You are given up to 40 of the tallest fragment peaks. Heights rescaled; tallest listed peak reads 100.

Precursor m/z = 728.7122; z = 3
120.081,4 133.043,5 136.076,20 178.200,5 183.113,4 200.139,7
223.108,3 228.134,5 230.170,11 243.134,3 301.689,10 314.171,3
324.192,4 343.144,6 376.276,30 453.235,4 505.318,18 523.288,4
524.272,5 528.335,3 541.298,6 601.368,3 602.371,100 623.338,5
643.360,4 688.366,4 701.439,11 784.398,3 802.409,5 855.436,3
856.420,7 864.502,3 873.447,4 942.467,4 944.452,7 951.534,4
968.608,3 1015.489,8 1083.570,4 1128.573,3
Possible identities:
1) QVIEAFNASC(cam)LSYVPEK(tmt) 0.99
Chemical formula: C95[13C]4H155N22[15N]O30S; Mass error: +0.6 ppm; Backbone bonds with an ion: 11 of 16; Source protein: Histidine ammonia-lyase (Hal, P35492); Taxon: Mus musculus; Observed mass: 2183.115 Da; Order not fixed by the main ion series: Q1-V2, I3-A5, S9-L11
Peak annotations: 120.081: immonium F; 133.043: immonium C(cam); 136.076: immonium Y; 200.139: a2; 228.134: b2; 230.170: intact tag; 243.134: internal IE; 301.689: y3^2+; 314.171: internal IEA; 324.192: b3-NH3; 376.276: y1; 453.235: b4-NH3; 505.318: y2; 523.288: b5-H2O; 524.272: b5-NH3; 541.298: b5; 602.371: y3; 688.366: b6; 701.439: y4; 784.398: b7-H2O; 802.409: b7; 855.436: b8-H2O; 856.420: b8-NH3; 864.502: y5; 873.447: b8; 942.467: b9-H2O; 951.534: y6

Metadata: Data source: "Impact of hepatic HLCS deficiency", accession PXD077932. The sample comes from Mus musculus. Sample conditions: run type: fraction series; material: liver; genotype: Hlcs floxed; time: 24 h fasted; tmt mix: eGFP-injected control and iCre-injected Hlcs liver knockout; fraction: 13. The digest was prepared with trypsin. Spectra were acquired by HCD fragmentation; the instrument was Orbitrap Fusion Lumos.